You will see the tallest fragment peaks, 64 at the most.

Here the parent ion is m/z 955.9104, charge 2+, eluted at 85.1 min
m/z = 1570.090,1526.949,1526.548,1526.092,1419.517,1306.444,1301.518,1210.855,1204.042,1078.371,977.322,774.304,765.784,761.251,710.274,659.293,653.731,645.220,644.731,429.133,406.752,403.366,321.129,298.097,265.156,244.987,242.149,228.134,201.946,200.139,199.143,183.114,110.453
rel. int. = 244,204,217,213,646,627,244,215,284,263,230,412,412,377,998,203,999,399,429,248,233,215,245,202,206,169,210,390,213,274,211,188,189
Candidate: C[Carbamidomethyl]HMTC[Carbamidomethyl]ATDTNNIQVVF
Conf.: 99%
Other possibilities: n/a
Mods: carbamidomethylation on C1 and carbamidomethylation on C5 | Molecular formula: C78H123N23O27S3 | Calculated mass: 1909.8121 Da | Observed mass: 1909.806 Da
Fragment assignments: internal-VV 199.143 | internal-NI-CO 200.139 | internal-NI 228.134 | internal-IQ 242.149 | y(2)+ 265.156 | b(2)+ 298.097 | b(3)+ 429.133 | b(11)-H2O++ 644.731 | b(11)-NH3++ 645.220 | b(11)++ 653.731 | b(12)++ 710.274 | b(6)+ 761.251 | b(13)-NH3++ 765.784 | b(13)++ 774.304 | b(8)+ 977.322 | b(9)+ 1078.371 | b(11)+ 1306.444 | b(12)+ 1419.517

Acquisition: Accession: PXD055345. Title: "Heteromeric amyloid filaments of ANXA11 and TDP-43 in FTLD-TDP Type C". Source species: Homo sapiens. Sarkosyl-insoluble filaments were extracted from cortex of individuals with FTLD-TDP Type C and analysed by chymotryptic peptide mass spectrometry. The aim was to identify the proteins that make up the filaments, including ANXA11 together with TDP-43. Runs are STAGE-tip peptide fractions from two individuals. The sample: material: prefrontal cortex, sarkosyl-insoluble filament extract; clinical group: FTLD-TDP type C; extract: sarkosyl-insoluble, chymotrypsin digest; fraction: 5. The peptides result from digestion with chymotrypsin. Data were collected with HCD fragmentation on Q Exactive Plus.